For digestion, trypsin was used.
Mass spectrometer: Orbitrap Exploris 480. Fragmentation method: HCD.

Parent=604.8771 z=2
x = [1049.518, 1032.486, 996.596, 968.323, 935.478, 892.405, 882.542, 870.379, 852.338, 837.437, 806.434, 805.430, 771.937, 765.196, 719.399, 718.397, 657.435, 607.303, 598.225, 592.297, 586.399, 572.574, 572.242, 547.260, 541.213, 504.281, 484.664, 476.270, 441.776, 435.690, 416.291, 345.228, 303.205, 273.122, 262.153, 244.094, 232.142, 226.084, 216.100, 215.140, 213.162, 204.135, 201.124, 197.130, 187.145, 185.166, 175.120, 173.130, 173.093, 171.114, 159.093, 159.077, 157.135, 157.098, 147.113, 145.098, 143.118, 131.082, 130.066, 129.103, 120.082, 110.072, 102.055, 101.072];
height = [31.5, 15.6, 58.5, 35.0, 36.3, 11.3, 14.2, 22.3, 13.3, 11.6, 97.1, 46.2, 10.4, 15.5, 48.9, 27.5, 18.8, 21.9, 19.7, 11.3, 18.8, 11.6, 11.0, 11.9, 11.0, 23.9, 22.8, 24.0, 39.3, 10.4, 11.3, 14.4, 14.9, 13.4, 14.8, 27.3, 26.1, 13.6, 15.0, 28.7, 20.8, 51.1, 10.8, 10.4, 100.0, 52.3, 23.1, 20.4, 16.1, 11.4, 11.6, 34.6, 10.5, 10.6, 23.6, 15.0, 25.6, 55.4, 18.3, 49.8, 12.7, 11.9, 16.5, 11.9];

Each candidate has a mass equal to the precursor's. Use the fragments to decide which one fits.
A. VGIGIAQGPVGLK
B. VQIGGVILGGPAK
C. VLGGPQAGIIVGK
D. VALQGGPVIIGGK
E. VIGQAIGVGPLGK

Final answer: C, VLGGPQAGIIVGK.

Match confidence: 0.99
Peaks accounted for: {"996.596": "y11+", "185.166": "a2+", "204.135": "y2+", "129.103": "y1-H2O+", "441.776": "y9++", "147.113": "y1+", "213.162": "b2+", "657.435": "y7+", "586.399": "y6+", "303.205": "y3+", "882.542": "y9+", "101.072": "imm(Q)", "416.291": "y4+"}
Likely also present: SANESLEMLGR, 2+, precursor 603.80. Ions: b2+ 159.077, y1+ 175.120, y2+ 232.142, b3+ 273.122, y3+ 345.228, y4+ 476.270, y6+ 718.397, y7+ 805.430